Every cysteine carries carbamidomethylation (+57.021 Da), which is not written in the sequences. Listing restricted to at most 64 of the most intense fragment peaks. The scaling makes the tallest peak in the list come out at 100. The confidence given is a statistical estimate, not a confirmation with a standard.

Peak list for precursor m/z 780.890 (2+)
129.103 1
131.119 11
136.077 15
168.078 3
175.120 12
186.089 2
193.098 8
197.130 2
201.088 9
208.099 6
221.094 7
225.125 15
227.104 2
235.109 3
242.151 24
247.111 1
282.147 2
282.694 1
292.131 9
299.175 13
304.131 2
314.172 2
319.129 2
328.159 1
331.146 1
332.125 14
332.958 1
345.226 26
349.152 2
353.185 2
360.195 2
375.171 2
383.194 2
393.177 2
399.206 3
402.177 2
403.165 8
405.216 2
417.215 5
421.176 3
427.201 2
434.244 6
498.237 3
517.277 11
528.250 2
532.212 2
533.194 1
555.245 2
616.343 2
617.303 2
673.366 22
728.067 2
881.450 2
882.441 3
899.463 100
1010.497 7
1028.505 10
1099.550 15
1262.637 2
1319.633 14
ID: LQGYAEPEGVGDAVR - high
Formula: C67H105N19O24; Intensity explained: 78%; Bond coverage: 10 of 14; Protein match: Metallo-beta-lactamase domain-containing protein 1 (MBLAC1, A4D2B0); Organism: Homo sapiens; Measured neutral mass: 1559.765 Da
Assigned peaks:
  175.120 y1
  345.226 y3
  517.277 y5
  616.343 y6
  673.366 y7
  899.463 y9
  1028.505 y10
  1099.550 y11
  1319.633 y13
  242.151 b2
  299.175 b3
  881.450 y9-H2O
  882.441 y9-NH3
  1010.497 y10-H2O
  225.125 b2-NH3
  282.147 b3-NH3
  186.089 QG internal
  193.098 GY-CO internal
  201.088 AE internal
  221.094 GY internal
  227.104 EP internal
  235.109 YA internal
  292.131 GYA internal
  349.152 QGY internal
  383.194 PEGV internal
  421.176 GYAE internal
  555.245 PEGVGD internal
  136.077 imm(Y)

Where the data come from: Organism(s): Homo sapiens. MS2 fragmentation method: HCD.